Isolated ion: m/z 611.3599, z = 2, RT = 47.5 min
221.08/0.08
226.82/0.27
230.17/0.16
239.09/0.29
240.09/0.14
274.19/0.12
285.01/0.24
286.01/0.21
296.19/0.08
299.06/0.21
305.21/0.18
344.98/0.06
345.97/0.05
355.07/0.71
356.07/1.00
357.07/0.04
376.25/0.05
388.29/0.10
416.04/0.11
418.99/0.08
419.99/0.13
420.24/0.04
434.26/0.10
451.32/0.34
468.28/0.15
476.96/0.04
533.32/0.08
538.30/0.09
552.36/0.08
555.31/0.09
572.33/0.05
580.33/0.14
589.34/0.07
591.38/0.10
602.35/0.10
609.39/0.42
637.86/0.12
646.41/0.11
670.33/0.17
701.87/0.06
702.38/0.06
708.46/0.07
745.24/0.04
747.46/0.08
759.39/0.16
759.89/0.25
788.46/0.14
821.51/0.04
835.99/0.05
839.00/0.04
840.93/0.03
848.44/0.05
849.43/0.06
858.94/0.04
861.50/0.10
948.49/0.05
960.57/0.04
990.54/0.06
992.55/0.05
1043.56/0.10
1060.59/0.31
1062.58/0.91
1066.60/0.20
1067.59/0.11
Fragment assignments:
y7: 788.46
b1 +[+304.2071]-E: 434.26
b2 +V: 533.32
b3 +L: 646.41
b4 +T: 747.46
b5 +N: 861.50
b6 +V: 960.57
parent-H2O++: 602.35
intact tag: 305.21
Sequences that fit:
1. [+304.2071]-EVLTNVSR (good)
Mods: a TMTpro tag on the N-terminus
Formula: C46[13C]7H93N13[15N]2O17
Precursor mass error: +0.3 ppm
Matched intensity: 10%
Protein: DUF1254 domain-containing protein (Bd0996, Q6MP68)
Residues: 63-70
Species: Bdellovibrio bacteriovorus

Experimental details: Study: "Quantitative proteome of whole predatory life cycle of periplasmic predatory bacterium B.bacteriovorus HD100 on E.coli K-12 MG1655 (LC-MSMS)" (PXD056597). Sample source (organism): Bdellovibrio bacteriovorus HD100. The sample: strain: HD100 and K-12 MG1655; material: cell pellet; genotype: wild type; medium: Ca/HEPES buffer. The peptides result from digestion with trypsin. For these measurements the instrument was Orbitrap Fusion Lumos.